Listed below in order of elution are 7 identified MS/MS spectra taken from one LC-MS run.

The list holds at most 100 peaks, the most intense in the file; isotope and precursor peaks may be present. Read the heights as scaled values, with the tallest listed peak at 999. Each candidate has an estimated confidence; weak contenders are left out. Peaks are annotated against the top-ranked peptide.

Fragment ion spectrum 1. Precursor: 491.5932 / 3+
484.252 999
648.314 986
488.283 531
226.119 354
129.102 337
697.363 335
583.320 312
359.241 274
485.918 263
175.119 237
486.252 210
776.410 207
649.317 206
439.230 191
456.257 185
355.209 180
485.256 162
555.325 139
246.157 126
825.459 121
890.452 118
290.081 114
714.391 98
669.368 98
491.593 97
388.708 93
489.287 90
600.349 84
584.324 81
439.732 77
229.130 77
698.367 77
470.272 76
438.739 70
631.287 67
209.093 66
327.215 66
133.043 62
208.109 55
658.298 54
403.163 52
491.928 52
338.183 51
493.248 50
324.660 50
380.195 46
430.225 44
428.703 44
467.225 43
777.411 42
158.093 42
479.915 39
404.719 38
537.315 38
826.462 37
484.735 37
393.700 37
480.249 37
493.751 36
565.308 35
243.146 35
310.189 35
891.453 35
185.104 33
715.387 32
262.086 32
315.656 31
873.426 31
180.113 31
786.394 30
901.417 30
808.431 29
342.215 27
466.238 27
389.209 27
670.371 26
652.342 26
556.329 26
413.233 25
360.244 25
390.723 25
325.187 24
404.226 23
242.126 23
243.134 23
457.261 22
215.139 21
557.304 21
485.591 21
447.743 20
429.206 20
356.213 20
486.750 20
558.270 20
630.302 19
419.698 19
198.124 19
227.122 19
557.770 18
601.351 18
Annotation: 175.119 [y1], 246.157 [y2], 359.241 [y3], 488.283 [y4], 648.314 [y5], 324.660 [y5²⁺], 776.410 [y6], 388.708 [y6²⁺], 890.452 [y7], 484.252 [b4], 583.320 [b5], 697.363 [b6], 825.459 [b7], 413.233 [b7²⁺], 493.248 [b8²⁺], 557.770 [b9²⁺], 158.093 [y1-NH3], 229.130 [y2-NH3], 342.215 [y3-NH3], 470.272 [y4-H2O], 630.302 [y5-H2O], 631.287 [y5-NH3], 315.656 [y5-H2O²⁺], 380.195 [y6-NH3²⁺], 873.426 [y7-NH3], 466.238 [b4-H2O], 467.225 [b4-NH3], 565.308 [b5-H2O], 808.431 [b7-NH3], 404.226 [b7-H2O²⁺], 404.719 [b7-NH3²⁺], 484.735 [b8-NH3²⁺], 456.257 [a4], 555.325 [a5], 669.368 [a6], 485.918 [precursor-NH3³⁺], 491.593 [precursor³⁺], 215.139 [int. EI-CO], 243.134 [int. EI], 243.146 [int. NK], 262.086 [int. C[Carbamidomethyl]E-CO], 290.081 [int. C[Carbamidomethyl]E], 403.163 [int. C[Carbamidomethyl]EI], 133.043 [immonium C(cam)], 360.244 [y3+i], 389.209 [y6²⁺+i], 457.261 [a4+i], 485.256 [b4+i], 486.252 [precursor-NH3³⁺+i], 489.287 [y4+i], 491.928 [precursor³⁺+i], 493.751 [b8²⁺+i], 556.329 [a5+i], 558.270 [b9²⁺+i], 584.324 [b5+i], 649.317 [y5+i], 670.371 [a6+i], 698.367 [b6+i], 777.411 [y6+i], 826.462 [b7+i], 891.453 [y7+i]
ID: [Acetyl]-RGLDVNKC[Carbamidomethyl]EIAR (0.99)
PTMs: acetylation on the N-terminus and carbamidomethylation on C8
Formula: C60H105N21O20S

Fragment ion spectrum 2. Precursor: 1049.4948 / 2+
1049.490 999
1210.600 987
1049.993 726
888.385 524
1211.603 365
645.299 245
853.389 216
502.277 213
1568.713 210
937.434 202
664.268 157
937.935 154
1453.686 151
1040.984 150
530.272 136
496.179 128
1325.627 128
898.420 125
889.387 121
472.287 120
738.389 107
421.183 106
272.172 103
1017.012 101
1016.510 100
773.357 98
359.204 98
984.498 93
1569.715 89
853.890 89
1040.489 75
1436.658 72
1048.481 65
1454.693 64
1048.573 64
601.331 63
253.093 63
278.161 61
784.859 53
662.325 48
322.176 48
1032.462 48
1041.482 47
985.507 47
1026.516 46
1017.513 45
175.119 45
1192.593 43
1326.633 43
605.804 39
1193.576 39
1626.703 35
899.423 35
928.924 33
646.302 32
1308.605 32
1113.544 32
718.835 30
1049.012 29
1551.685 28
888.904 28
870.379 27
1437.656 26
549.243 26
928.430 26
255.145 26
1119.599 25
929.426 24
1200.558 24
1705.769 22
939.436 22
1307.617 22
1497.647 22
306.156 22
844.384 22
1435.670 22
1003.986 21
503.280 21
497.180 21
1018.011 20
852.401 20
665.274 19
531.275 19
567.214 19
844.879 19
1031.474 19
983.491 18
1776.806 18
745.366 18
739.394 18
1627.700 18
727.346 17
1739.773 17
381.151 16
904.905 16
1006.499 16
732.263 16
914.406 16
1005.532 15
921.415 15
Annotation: 175.119 [y1], 272.172 [y2], 359.204 [y3], 472.287 [y4], 601.331 [y5], 738.389 [y6], 898.420 [y7], 1026.516 [y8], 1113.544 [y9], 1210.600 [y10], 605.804 [y10²⁺], 1325.627 [y11], 1453.686 [y12], 727.346 [y12²⁺], 1568.713 [y13], 784.859 [y13²⁺], 1705.769 [y14], 853.389 [y14²⁺], 1776.806 [y15], 888.904 [y15²⁺], 937.434 [y16²⁺], 322.176 [b3], 530.272 [b5], 645.299 [b6], 773.357 [b7], 888.385 [b8], 1200.558 [b11], 1497.647 [b13], 1626.703 [b14], 1739.773 [b15], 255.145 [y2-NH3], 1192.593 [y10-H2O], 1193.576 [y10-NH3], 1307.617 [y11-H2O], 1308.605 [y11-NH3], 1435.670 [y12-H2O], 1436.658 [y12-NH3], 718.835 [y12-NH3²⁺], 1551.685 [y13-NH3], 844.384 [y14-H2O²⁺], 928.430 [y16-H2O²⁺], 928.924 [y16-NH3²⁺], 904.905 [b16-H2O²⁺], 502.277 [a5], 745.366 [a7], 1040.489 [precursor-H2O²⁺], 1040.984 [precursor-NH3²⁺], 1049.490 [precursor²⁺], 253.093 [int. HD], 306.156 [int. PAH], 381.151 [int. HDQ], 421.183 [int. PAHD], 496.179 [int. HDQD], 549.243 [int. PAHDQ], 664.268 [int. PAHDQD], 497.180 [int. HDQD+i], 503.280 [a5+i], 531.275 [b5+i], 646.302 [b6+i], 665.274 [int. PAHDQD+i], 739.394 [y6+i], 844.879 [y14-H2O²⁺+i], 853.890 [y14²⁺+i], 889.387 [b8+i], 899.423 [y7+i], 929.426 [y16-NH3²⁺+i], 937.935 [y16²⁺+i], 1041.482 [precursor-NH3²⁺+i], 1049.993 [precursor²⁺+i], 1211.603 [y10+i], 1326.633 [y11+i], 1437.656 [y12-NH3+i], 1454.693 [y12+i], 1569.715 [y13+i], 1627.700 [b14+i]
ID: [Gln->pyro-Glu]-QLPAHDQDPSKC[Carbamidomethyl]HELSPR (0.99)
PTMs: cyclisation to pyroglutamate on the N-terminus and carbamidomethylation on C12
Formula: C88H136N28O30S

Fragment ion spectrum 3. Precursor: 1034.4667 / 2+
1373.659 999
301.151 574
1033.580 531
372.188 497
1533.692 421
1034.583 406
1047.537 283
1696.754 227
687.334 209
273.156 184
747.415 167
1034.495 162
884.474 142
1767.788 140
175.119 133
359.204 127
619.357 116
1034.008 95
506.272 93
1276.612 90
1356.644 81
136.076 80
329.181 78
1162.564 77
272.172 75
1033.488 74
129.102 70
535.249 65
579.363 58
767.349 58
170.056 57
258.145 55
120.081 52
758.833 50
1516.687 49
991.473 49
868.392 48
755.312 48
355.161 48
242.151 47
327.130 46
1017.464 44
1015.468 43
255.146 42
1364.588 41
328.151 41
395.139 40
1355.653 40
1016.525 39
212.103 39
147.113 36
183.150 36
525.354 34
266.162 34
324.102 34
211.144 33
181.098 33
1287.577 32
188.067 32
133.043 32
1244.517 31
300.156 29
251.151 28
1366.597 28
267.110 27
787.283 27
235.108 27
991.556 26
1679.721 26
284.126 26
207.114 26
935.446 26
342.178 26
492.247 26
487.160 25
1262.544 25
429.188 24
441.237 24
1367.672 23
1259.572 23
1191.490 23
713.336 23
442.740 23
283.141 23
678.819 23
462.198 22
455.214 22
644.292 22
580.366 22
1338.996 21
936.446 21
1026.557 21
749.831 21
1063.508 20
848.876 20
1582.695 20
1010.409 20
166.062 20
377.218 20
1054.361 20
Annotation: 175.119 [y1], 272.172 [y2], 359.204 [y3], 506.272 [y4], 619.357 [y5], 747.415 [y6], 884.474 [y7], 1047.537 [y8], 1162.564 [y9], 1276.612 [y10], 1373.659 [y11], 687.334 [y11²⁺], 1533.692 [y12], 767.349 [y12²⁺], 1696.754 [y13], 848.876 [y13²⁺], 1767.788 [y14], 188.067 [b2], 301.151 [b3], 372.188 [b4], 535.249 [b5], 255.146 [y2-NH3], 342.178 [y3-NH3], 1259.572 [y10-NH3], 1355.653 [y11-H2O], 1356.644 [y11-NH3], 678.819 [y11-NH3²⁺], 758.833 [y12-NH3²⁺], 1679.721 [y13-NH3], 170.056 [b2-H2O], 283.141 [b3-H2O], 273.156 [a3], 207.114 [int. AY-CO], 212.103 [int. PN], 235.108 [int. AY], 242.151 [int. QL], 324.102 [int. YC[Carbamidomethyl]], 327.130 [int. PND], 395.139 [int. AYC[Carbamidomethyl]], 429.188 [int. YHQ], 487.160 [int. C[Carbamidomethyl]PND], 755.312 [int. PNDYHQ], 120.081 [immonium F], 133.043 [immonium C(cam)], 136.076 [immonium Y]
ID: [Carbamyl]-SGLAYC[Carbamidomethyl]PNDYHQLFSPR (0.99)
PTMs: carbamylation on the N-terminus and carbamidomethylation on C6
Formula: C91H130N26O28S

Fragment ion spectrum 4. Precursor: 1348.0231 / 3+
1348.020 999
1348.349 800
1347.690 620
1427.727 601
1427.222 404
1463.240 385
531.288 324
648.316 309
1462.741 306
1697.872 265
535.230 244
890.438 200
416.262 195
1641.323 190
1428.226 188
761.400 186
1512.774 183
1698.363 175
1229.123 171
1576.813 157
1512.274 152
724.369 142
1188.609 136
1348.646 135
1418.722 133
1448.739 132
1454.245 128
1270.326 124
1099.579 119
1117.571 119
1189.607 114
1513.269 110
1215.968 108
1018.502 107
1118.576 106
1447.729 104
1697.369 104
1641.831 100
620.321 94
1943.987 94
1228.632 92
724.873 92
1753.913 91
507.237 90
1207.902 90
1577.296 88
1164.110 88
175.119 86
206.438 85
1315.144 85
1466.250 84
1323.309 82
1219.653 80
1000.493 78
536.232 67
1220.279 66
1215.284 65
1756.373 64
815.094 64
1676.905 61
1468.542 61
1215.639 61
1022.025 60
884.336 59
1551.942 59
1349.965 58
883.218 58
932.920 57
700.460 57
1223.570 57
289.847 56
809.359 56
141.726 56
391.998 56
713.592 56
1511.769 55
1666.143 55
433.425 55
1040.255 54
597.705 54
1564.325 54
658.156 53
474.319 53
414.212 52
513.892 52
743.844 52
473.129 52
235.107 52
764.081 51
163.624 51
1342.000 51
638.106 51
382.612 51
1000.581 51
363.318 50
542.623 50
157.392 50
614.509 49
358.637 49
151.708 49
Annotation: 175.119 [y1], 416.262 [y3], 531.288 [y4], 1447.729 [y12], 724.369 [y12²⁺], 1099.579 [y20²⁺], 1164.110 [y21²⁺], 1228.632 [y22²⁺], 1427.222 [y26²⁺], 1462.741 [y27²⁺], 1512.274 [y28²⁺], 1697.369 [y31²⁺], 1753.913 [y32²⁺], 235.107 [b2], 535.230 [b4], 648.316 [b5], 761.400 [b6], 890.438 [b7], 1018.502 [b8], 1117.571 [b9], 1188.609 [b10], 1000.493 [b18²⁺], 1418.722 [y26-NH3²⁺], 1454.245 [y27-NH3²⁺], 507.237 [a4], 620.321 [a5], 1342.000 [precursor-NH3³⁺], 1347.690 [precursor³⁺], 414.212 [int. YHL], 536.232 [b4+i], 724.873 [y12²⁺+i], 1118.576 [b9+i], 1189.607 [b10+i], 1229.123 [y22²⁺+i], 1348.020 [precursor³⁺+i], 1348.349 [precursor³⁺+2i], 1427.727 [y26²⁺+i], 1428.226 [y26²⁺+2i], 1448.739 [y12+i], 1463.240 [y27²⁺+i], 1512.774 [y28²⁺+i], 1513.269 [y28²⁺+2i], 1697.872 [y31²⁺+i], 1698.363 [y31²⁺+2i]
ID: AYYHLLEQVAPKGDEEGVPAVVIDMSGLREKDDIQR selected as M+1 (0.90)
PTMs: none
Formula: C177H282N48O58S

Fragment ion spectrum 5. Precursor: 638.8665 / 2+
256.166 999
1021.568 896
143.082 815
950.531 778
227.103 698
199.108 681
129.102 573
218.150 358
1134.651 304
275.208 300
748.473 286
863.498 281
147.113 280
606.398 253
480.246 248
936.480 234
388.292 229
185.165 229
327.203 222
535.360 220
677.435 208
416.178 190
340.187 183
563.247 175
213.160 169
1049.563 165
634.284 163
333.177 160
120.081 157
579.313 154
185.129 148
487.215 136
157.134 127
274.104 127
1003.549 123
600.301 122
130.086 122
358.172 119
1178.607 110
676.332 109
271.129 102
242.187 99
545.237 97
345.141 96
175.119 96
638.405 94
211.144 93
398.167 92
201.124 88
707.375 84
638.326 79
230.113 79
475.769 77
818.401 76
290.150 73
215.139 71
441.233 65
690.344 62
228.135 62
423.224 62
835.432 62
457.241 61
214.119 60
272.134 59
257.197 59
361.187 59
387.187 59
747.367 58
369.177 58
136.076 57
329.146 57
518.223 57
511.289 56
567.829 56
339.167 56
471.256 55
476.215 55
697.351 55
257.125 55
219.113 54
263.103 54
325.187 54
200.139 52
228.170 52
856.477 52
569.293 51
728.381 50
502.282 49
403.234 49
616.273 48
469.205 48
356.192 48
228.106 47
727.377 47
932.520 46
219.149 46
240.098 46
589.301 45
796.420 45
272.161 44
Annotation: 147.113 [y1], 275.208 [y2], 388.292 [y3], 535.360 [y4], 606.398 [y5], 677.435 [y6], 748.473 [y7], 863.498 [y8], 950.531 [y9], 475.769 [y9²⁺], 1021.568 [y10], 511.289 [y10²⁺], 1134.651 [y11], 567.829 [y11²⁺], 143.082 [b1], 256.166 [b2], 327.203 [b3], 600.301 [b6], 129.102 [y1-H2O], 130.086 [y1-NH3], 257.197 [y2-H2O], 932.520 [y9-H2O], 1003.549 [y10-H2O], 502.282 [y10-H2O²⁺], 228.170 [a2], 157.134 [int. LA-CO], 185.129 [int. LA], 214.119 [int. AAA], 219.113 [int. AF], 242.187 [int. LK], 272.161 [int. LAS], 274.104 [int. ASD], 290.150 [int. AAF], 329.146 [int. DAAA], 345.141 [int. ASDA], 361.187 [int. AAAF], 387.187 [int. LASD], 403.234 [int. AAFL], 120.081 [immonium F]
ID: [Carbamyl]-VLASDAAAFLKK (0.99)
PTMs: carbamylation on the N-terminus
Formula: C58H97N15O17

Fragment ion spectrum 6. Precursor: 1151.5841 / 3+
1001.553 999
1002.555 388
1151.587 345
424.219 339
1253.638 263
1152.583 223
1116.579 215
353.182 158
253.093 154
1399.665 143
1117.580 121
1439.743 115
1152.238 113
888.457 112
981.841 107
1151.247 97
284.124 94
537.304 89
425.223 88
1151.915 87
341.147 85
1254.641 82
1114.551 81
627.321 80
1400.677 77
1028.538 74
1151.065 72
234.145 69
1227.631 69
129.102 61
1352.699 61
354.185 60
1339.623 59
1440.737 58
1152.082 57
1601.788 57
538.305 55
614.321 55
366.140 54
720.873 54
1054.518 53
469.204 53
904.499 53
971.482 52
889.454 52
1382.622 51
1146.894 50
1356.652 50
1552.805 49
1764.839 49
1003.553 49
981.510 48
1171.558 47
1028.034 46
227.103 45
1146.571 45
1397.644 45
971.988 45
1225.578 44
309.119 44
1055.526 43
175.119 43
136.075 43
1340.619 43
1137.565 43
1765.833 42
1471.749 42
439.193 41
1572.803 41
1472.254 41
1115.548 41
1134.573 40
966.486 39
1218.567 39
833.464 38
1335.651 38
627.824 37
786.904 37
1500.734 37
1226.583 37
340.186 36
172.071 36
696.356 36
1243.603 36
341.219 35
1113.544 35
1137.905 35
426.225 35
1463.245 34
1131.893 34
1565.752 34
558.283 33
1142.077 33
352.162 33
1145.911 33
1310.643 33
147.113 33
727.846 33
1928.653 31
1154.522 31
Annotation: 175.119 [y1], 833.464 [y8], 904.499 [y9], 1001.553 [y10], 1116.579 [y11], 1253.638 [y12], 627.321 [y12²⁺], 1352.699 [y13], 1439.743 [y14], 1552.805 [y15], 1028.034 [y19²⁺], 1142.077 [y21²⁺], 1471.749 [y27²⁺], 1310.643 [b24²⁺], 1463.245 [y27-NH3²⁺], 1145.911 [precursor-NH3³⁺], 284.124 [int. PGE], 340.186 [int. PEL], 341.147 [int. GPGE], 352.162 [int. VHD], 439.193 [int. SVHD], 136.075 [immonium Y], 627.824 [y12²⁺+i], 1002.555 [y10+i], 1003.553 [y10+2i], 1028.538 [y19²⁺+i], 1117.580 [y11+i], 1254.641 [y12+i], 1440.737 [y14+i], 1472.254 [y27²⁺+i]
ID: [Acetyl]-QGPGEPPPRPDLDPELYLSVHDPAGALQAAFR (0.90)
PTMs: acetylation on the N-terminus
Formula: C155H234N42O48

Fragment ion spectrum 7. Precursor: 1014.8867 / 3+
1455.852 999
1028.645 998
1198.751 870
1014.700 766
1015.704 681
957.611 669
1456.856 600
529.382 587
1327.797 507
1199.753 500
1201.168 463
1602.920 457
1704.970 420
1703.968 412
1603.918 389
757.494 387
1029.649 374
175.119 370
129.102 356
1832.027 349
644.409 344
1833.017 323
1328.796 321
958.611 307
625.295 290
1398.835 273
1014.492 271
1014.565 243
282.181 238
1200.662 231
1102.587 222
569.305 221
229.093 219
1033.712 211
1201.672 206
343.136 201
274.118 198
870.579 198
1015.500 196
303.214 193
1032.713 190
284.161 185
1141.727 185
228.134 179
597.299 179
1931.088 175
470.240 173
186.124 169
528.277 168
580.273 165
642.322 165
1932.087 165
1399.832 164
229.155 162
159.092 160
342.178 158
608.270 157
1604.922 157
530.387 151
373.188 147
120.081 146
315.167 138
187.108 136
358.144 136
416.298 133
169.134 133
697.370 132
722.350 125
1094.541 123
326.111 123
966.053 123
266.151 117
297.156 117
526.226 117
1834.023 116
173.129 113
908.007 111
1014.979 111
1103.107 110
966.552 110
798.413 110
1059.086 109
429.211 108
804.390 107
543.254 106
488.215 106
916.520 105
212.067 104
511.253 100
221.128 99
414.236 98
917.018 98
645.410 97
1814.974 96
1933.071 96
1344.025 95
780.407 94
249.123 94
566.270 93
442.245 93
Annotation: 175.119 [y1], 303.214 [y2], 416.298 [y3], 529.382 [y4], 644.409 [y5], 757.494 [y6], 870.579 [y7], 957.611 [y8], 1028.645 [y9], 1141.727 [y10], 1198.751 [y11], 1327.797 [y12], 1398.835 [y13], 1455.852 [y14], 1602.920 [y15], 1703.968 [y16], 1832.027 [y17], 916.520 [y17²⁺], 1931.088 [y18], 966.053 [y18²⁺], 1059.086 [y19²⁺], 1200.662 [y22²⁺], 187.108 [b2], 414.236 [b4], 528.277 [b5], 642.322 [b6], 908.007 [y17-NH3²⁺], 282.181 [b3-H2O], 511.253 [b5-NH3], 625.295 [b6-NH3], 722.350 [b7-NH3], 221.128 [int. TF-CO], 228.134 [int. LN], 229.093 [int. NN], 249.123 [int. TF], 266.151 [int. PVS-H2O], 274.118 [int. SW], 284.161 [int. PVS], 297.156 [int. SLN-H2O], 315.167 [int. SLN], 342.178 [int. LNN], 343.136 [int. NNN], 373.188 [int. VSW], 429.211 [int. SLNN], 470.240 [int. PVSW], 569.305 [int. PVSWV], 697.370 [int. PVSWVQ], 120.081 [immonium F], 159.092 [immonium W], 530.387 [y4+i], 645.410 [y5+i], 917.018 [y17²⁺+i], 958.611 [y8+i], 966.552 [y18²⁺+i], 1029.649 [y9+i], 1199.753 [y11+i], 1201.168 [y22²⁺+i], 1201.672 [y22²⁺+2i], 1328.796 [y12+i], 1399.832 [y13+i], 1456.856 [y14+i], 1603.918 [y15+i], 1604.922 [y15+2i], 1704.970 [y16+i], 1833.017 [y17+i], 1834.023 [y17+2i], 1932.087 [y18+i]
ID: VSLNNNPVSWVQTFGAEGLASLLDILKR selected as M+1 (0.90)
PTMs: none
Formula: C137H221N37O41

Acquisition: Organism: Homo sapiens. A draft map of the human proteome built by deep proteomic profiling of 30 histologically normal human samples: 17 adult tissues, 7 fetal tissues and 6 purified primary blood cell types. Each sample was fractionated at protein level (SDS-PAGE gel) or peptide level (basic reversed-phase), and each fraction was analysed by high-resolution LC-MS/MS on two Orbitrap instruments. Experimental condition: clinical group: histologically normal; time: adult; material: natural killer cells; extract: basic reversed-phase peptide fractionation; method: basic reversed-phase fractionation, LTQ Orbitrap Elite; fraction: 20. Protease: trypsin. The peptide ions were fragmented by HCD.